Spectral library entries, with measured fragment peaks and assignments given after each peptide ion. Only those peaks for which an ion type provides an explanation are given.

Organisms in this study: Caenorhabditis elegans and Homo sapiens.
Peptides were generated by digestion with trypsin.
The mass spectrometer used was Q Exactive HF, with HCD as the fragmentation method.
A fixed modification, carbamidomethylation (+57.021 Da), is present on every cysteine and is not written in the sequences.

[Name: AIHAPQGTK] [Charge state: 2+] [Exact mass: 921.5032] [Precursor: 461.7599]
	70.07 / 13 imm. P
	74.06 / 13 imm. T
	84.04 / 11 imm. Q-NH3
	84.08 / 28 imm. K-NH3
	86.10 / 55 imm. L/I
	101.07 / 9 imm. Q
	110.07 / 92 imm. H
	129.10 / 39 y1-H2O
	130.09 / 27 y1-NH3
	131.08 / 9 internal-GT-CO
	147.11 / 55 y1
	157.13 / 60 a2
	159.08 / 15 internal-GT
	181.11 / 20 internal-HA-CO
	209.10 / 40 internal-HA
	226.12 / 10 internal-PQ
	304.18 / 15 b3-H2O
	305.18 / 18 y3
	322.19 / 40 b3
	369.70 / 100 y7²⁺
	393.22 / 10 b4
	512.28 / 10 y5-H2O
	530.29 / 73 y5
	583.32 / 9 y6-H2O
	601.33 / 37 y6
	738.39 / 15 y7
Estimated probability: 0.99

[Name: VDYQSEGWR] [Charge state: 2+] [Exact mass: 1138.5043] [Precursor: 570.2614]
	101.07 / 8 imm. Q
	102.06 / 4 imm. E
	136.08 / 100 imm. Y
	175.12 / 18 y1
	187.11 / 17 a2
	215.10 / 18 b2
	292.13 / 7 internal-YQ
	372.67 / 5 y6-H2O²⁺
	418.22 / 18 y3
	547.26 / 7 y4
	634.30 / 47 y5
	745.33 / 11 y6-NH3
	762.35 / 21 y6
	925.42 / 20 y7
	1040.44 / 18 y8
Estimated probability: 0.99

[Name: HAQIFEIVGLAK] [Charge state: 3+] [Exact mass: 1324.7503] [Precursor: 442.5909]
	102.06 / 18 imm. E
	110.07 / 18 imm. H
	120.08 / 100 imm. F
	129.10 / 20 y1-H2O
	130.09 / 11 y1-NH3
	143.12 / 7 internal-GL-CO
	147.11 / 21 y1
	157.13 / 44 internal-LA-CO
	171.11 / 6 internal-GL
	185.13 / 20 internal-LA
	185.16 / 30 internal-IV-CO
	209.10 / 17 b2
	213.16 / 23 internal-IV
	215.14 / 12 internal-EI-CO
	218.15 / 17 y2
	243.13 / 14 internal-EI
	270.18 / 10 internal-IVG
	319.15 / 22 b3-H2O
	337.16 / 24 b3
	342.20 / 9 internal-EIV
	388.26 / 25 y4
	422.25 / 6 a4
	450.25 / 33 b4
	460.25 / 19 internal-AQIF
	487.32 / 16 y5
	597.31 / 6 b5
	600.41 / 10 y6
	726.36 / 11 b6
	729.45 / 6 y7
Estimated probability: 0.99

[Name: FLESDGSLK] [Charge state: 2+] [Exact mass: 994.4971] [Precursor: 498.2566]
	84.04 / 6 imm. E-H2O
	84.08 / 9 imm. K-NH3
	86.10 / 80 imm. L/I
	88.04 / 4 imm. D
	102.06 / 4 imm. E
	120.08 / 100 imm. F
	129.10 / 17 y1-H2O
	130.09 / 9 y1-NH3
	147.11 / 18 y1
	233.16 / 41 a2
	260.20 / 5 y2
	261.16 / 7 b2
	404.25 / 8 y4
	606.31 / 8 y6
	717.34 / 6 y7-H2O
	735.35 / 18 y7
	848.44 / 5 y8
Estimated probability: 0.99